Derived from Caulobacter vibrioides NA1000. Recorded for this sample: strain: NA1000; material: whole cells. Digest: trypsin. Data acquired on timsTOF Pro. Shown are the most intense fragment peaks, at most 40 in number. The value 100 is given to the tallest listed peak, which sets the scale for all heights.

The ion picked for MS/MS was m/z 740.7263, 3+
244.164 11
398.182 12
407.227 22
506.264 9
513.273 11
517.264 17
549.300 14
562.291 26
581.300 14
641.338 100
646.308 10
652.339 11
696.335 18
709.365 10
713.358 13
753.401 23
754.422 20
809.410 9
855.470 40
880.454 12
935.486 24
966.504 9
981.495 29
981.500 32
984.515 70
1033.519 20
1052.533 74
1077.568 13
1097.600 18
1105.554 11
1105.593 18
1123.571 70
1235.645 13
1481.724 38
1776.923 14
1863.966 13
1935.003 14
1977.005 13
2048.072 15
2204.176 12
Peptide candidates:
1. ATIASHATLDAAIETLPHYPK (confident, 99%)
Intensity explained: 69% | Bond coverage: 15 of 20 | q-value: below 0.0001 | Source protein: L-lysine 6-oxidase (CCNA_00591, A0A0H3C436) | Protein positions: 192-212 | Taxon: Caulobacter vibrioides | Measured neutral mass: 2219.157 Da | Order not fixed by the main ion series: A1-T2, T8-D10, P17-H18, P20-K21
Peak identities:
* 641.338 = y5
* 1052.533 = b11
* 1123.571 = b12
* 984.515 = y8
* 855.470 = y7
* 981.500 = b10
* 562.291 = b12^2
* 407.227 = y3
* 754.422 = y6
* 1097.600 = y9
* 2048.072 = y19
* 549.300 = y9^2
* 1776.923 = y16
* 581.300 = b6
* 1935.003 = y18
* 1863.966 = y17
* 1977.005 = b19
* 398.182 = int(PHY)
* 880.454 = y16-17^2
* 652.339 = b7
* 1105.554 = b12-18
* 244.164 = y2
* 966.504 = y8-18